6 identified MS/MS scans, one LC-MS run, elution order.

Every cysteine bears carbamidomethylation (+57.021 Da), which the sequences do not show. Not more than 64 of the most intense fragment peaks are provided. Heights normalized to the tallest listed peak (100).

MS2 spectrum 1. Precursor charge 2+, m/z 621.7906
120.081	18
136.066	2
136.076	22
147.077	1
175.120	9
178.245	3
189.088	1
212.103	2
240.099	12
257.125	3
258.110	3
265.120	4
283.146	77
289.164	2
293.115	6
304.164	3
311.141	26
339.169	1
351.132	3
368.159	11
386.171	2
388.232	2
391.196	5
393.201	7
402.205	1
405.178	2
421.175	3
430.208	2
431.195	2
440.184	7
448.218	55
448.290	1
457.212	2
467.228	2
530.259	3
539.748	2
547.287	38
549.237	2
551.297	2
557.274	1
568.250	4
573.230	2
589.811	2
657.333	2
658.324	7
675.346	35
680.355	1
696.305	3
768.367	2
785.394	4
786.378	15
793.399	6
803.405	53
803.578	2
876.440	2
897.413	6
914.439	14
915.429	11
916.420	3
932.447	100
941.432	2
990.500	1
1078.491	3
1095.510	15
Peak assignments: y1 at 175.120, y2 at 304.164, y3 at 391.196, y4 at 448.218, y5 at 547.287, y6 at 675.346, y7 at 803.405, y7++ at 402.205, y8 at 932.447, y9 at 1095.510, b2 at 311.141, b3 at 440.184, b5 at 696.305, y4-H2O at 430.208, y4-NH3 at 431.195, y5-NH3 at 530.259, y6-H2O at 657.333, y6-NH3 at 658.324, y7-H2O at 785.394, y7-NH3 at 786.378, y7-H2O++ at 393.201, y8-H2O at 914.439, y8-NH3 at 915.429, y9-NH3 at 1078.491, y9-NH3++ at 539.748, a2 at 283.146, int(EQ-H2O) at 240.099, int(QQ) at 257.125, int(EQ) at 258.110, int(YE-CO) at 265.120, int(YE) at 293.115, int(EQQ-H2O) at 368.159, int(EQQ) at 386.171, int(YEQ) at 421.175, int(YEQQ) at 549.237, imm(F) at 120.081, imm(Y) at 136.076
Candidate sequences:
1) FYEQQVGSER: 0.99

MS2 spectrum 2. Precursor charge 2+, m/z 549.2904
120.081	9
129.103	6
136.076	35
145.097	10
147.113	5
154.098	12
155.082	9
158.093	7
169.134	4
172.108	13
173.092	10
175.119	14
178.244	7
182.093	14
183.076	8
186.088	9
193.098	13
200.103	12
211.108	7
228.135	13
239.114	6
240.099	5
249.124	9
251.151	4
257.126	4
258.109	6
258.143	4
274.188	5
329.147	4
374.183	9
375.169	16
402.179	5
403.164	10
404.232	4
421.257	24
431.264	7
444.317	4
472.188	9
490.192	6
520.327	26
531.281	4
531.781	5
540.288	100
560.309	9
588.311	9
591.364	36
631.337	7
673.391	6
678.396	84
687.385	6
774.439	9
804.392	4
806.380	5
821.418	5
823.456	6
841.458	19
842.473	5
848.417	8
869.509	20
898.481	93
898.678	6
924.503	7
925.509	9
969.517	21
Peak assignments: y1 at 175.119, y2 at 274.188, y3 at 421.257, y4 at 520.327, y5 at 591.364, y6 at 678.396, y7 at 841.458, y8 at 898.481, y9 at 969.517, b2 at 200.103, b3 at 257.126, y1-NH3 at 158.093, y3-NH3 at 404.232, y7-H2O at 823.456, b2-H2O at 182.093, b2-NH3 at 183.076, b3-H2O at 239.114, b3-NH3 at 240.099, b4-H2O at 402.179, b4-NH3 at 403.164, b5-NH3 at 490.192, b8-H2O at 806.380, a2 at 172.108, precursor-H2O++ at 540.288, int(SAV) at 258.143, imm(F) at 120.081, imm(Y) at 136.076
Candidate sequences:
1) QAGYSAVFVR: 0.99

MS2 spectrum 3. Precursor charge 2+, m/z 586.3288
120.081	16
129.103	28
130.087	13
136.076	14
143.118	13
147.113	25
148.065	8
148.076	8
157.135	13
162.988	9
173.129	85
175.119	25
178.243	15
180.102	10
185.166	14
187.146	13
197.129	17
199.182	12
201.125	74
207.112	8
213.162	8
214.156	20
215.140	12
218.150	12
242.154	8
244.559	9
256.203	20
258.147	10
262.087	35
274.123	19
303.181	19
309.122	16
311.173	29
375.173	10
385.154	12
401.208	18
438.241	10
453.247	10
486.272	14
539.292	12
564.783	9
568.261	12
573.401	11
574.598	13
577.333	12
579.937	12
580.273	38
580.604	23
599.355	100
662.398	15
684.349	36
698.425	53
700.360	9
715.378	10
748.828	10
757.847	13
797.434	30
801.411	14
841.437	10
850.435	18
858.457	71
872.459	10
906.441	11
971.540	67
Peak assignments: y1 at 147.113, y2 at 218.150, y6 at 599.355, y7 at 698.425, y8 at 858.457, y9 at 971.540, y9++ at 486.272, b2 at 201.125, y1-H2O at 129.103, y1-NH3 at 130.087, y8-NH3 at 841.437, a2 at 173.129, precursor-H2O++ at 577.333, int(VI-CO) at 185.166, int(VP) at 197.129, int(VI) at 213.162, int(IC) at 274.123, int(VPN) at 311.173, int(PNVAA) at 453.247
Candidate sequences:
1) TVICVPNVAAK: 0.99

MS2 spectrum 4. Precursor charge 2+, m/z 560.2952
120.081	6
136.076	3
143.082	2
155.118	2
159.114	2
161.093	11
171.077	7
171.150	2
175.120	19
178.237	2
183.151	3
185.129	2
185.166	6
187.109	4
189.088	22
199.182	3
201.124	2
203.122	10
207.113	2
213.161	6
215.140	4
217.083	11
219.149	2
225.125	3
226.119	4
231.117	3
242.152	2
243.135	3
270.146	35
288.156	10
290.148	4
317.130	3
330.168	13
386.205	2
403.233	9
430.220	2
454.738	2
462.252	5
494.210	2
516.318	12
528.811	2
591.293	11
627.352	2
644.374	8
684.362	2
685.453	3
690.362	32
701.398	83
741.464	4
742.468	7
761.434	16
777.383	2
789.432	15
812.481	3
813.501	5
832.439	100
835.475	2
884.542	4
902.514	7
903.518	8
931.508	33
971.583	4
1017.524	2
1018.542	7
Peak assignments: y1 at 175.120, y2 at 290.148, y3 at 403.233, y4 at 516.318, y5 at 644.374, y6 at 701.398, y7 at 832.439, y8 at 931.508, y9 at 1018.542, b2 at 189.088, b3 at 288.156, y3-NH3 at 386.205, y5-NH3 at 627.352, b2-H2O at 171.077, b3-H2O at 270.146, a2 at 161.093, int(SV-CO) at 159.114, int(SV) at 187.109, int(VM-CO) at 203.122, int(VM) at 231.117, int(QI) at 242.152, int(MGQ) at 317.130
Candidate sequences:
1) TSVMGQILDR: 0.99
Likely also present: TDLVVETWR [z=2] - b2 at 217.083, b3 at 330.168, y3 at 462.252, y4 at 591.293, y5 at 690.362, y6 at 789.432, y7 at 902.514

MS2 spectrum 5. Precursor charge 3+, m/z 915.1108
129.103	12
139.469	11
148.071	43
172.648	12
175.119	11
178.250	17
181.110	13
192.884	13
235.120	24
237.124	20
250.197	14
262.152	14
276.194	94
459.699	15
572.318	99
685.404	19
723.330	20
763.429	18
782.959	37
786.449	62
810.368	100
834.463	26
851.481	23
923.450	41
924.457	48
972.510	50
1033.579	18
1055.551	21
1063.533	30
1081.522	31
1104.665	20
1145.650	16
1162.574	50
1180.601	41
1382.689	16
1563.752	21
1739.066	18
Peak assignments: y1 at 175.119, y2 at 262.152, y3++ at 181.110, y5 at 572.318, y6 at 685.404, y7 at 786.449, y9 at 972.510, y14 at 1563.752, b8 at 834.463, b10 at 1081.522, b11 at 1180.601, y10-CH4SO at 1055.551, b11-H2O at 1162.574
Candidate sequences:
1) GLQVVEHACSVPSLM[Oxidation]M[Oxidation]GETLPNVSR: 0.90

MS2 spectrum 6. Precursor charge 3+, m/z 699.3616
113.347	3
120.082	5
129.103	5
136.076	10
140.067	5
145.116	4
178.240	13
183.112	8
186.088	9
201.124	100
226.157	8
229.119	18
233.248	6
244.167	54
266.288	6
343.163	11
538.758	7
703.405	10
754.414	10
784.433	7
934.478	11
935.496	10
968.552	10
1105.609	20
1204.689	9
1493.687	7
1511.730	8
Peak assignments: y2 at 244.167, y6 at 754.414, y8 at 968.552, y9 at 1105.609, y10 at 1204.689, y13++ at 784.433, y16++ at 934.478, b2 at 229.119, b3 at 343.163, y1-H2O at 129.103, y2-H2O at 226.157, a2 at 201.124, int(NA) at 186.088, imm(F) at 120.082, imm(Y) at 136.076
Candidate sequences:
1) DLNADYTVVHTIFSYLPK: 0.90

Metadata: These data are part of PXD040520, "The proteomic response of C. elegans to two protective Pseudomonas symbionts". The specimen is from Caenorhabditis elegans. Experimental condition: material: whole body; genotype: wild type; treatment: Pseudomonas lurida MYb11; time: 12 h post L4 (young adult); medium: peptone-free medium plates. The digest was prepared with trypsin. Spectra from Orbitrap Fusion Lumos, fragmentation method HCD.